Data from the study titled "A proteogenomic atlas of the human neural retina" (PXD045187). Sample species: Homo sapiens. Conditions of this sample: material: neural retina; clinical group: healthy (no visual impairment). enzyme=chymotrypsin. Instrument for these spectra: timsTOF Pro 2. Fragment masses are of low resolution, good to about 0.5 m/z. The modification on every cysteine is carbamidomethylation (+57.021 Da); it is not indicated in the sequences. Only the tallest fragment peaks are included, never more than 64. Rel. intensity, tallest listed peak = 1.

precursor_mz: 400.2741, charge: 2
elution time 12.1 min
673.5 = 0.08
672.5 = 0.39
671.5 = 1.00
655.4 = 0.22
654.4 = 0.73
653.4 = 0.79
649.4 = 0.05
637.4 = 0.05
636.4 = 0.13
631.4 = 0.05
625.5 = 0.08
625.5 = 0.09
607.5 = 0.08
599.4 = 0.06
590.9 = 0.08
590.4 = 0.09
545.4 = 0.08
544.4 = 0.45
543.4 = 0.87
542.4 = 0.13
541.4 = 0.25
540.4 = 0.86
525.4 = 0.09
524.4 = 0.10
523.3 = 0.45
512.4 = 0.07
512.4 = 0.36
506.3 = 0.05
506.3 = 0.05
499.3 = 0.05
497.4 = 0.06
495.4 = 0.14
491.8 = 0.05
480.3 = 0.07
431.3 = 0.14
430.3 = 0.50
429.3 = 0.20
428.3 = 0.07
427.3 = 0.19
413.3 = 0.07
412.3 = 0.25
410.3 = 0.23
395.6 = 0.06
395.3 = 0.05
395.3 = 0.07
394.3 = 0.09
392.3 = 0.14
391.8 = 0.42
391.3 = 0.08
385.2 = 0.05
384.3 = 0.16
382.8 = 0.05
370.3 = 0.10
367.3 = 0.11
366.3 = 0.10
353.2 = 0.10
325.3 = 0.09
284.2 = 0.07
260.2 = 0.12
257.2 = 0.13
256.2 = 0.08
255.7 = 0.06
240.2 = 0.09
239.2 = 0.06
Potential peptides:
#1 KQIGIIK	near certain
Modifications: none; Elemental formula: C37H70N10O9; Mass error: +1.2 ppm; Explained intensity: 57%; Cleavages seen: 6 of 6; Observed mass: 798.534 Da; Cleavage: one end was not made by the enzyme; Stretches of unproven order: none
Annotated peaks:
673.5 = 0.08 unassigned
672.5 = 0.39 y6 13C
671.5 = 1.00 y6
655.4 = 0.22 unassigned
654.4 = 0.73 unassigned
653.4 = 0.79 b6
649.4 = 0.05 unassigned
637.4 = 0.05 b6-NH3 13C
636.4 = 0.13 b6-NH3
631.4 = 0.05 unassigned
625.5 = 0.08 a6
625.5 = 0.09 unassigned
607.5 = 0.08 unassigned
599.4 = 0.06 unassigned
590.9 = 0.08 unassigned
590.4 = 0.09 unassigned
545.4 = 0.08 unassigned
544.4 = 0.45 unassigned
543.4 = 0.87 y5
542.4 = 0.13 unassigned
541.4 = 0.25 b5 13C
540.4 = 0.86 b5
525.4 = 0.09 unassigned
524.4 = 0.10 b5-NH3 13C
523.3 = 0.45 b5-NH3
512.4 = 0.07 a5
512.4 = 0.36 unassigned
506.3 = 0.05 unassigned
506.3 = 0.05 unassigned
499.3 = 0.05 unassigned
497.4 = 0.06 unassigned
495.4 = 0.14 unassigned
491.8 = 0.05 unassigned
480.3 = 0.07 unassigned
431.3 = 0.14 y4 13C
430.3 = 0.50 y4
429.3 = 0.20 unassigned
428.3 = 0.07 b4 13C
427.3 = 0.19 b4
413.3 = 0.07 unassigned
412.3 = 0.25 unassigned
410.3 = 0.23 b4-NH3
395.6 = 0.06 unassigned
395.3 = 0.05 unassigned
395.3 = 0.07 unassigned
394.3 = 0.09 unassigned
392.3 = 0.14 unassigned
391.8 = 0.42 unassigned
391.3 = 0.08 p-H2O 2+
385.2 = 0.05 unassigned
384.3 = 0.16 unassigned
382.8 = 0.05 unassigned
370.3 = 0.10 b3
367.3 = 0.11 unassigned
366.3 = 0.10 unassigned
353.2 = 0.10 b3-NH3
325.3 = 0.09 unassigned
284.2 = 0.07 unassigned
260.2 = 0.12 y2
257.2 = 0.13 b2
256.2 = 0.08 unassigned
255.7 = 0.06 unassigned
240.2 = 0.09 b2-NH3
239.2 = 0.06 b2-H2O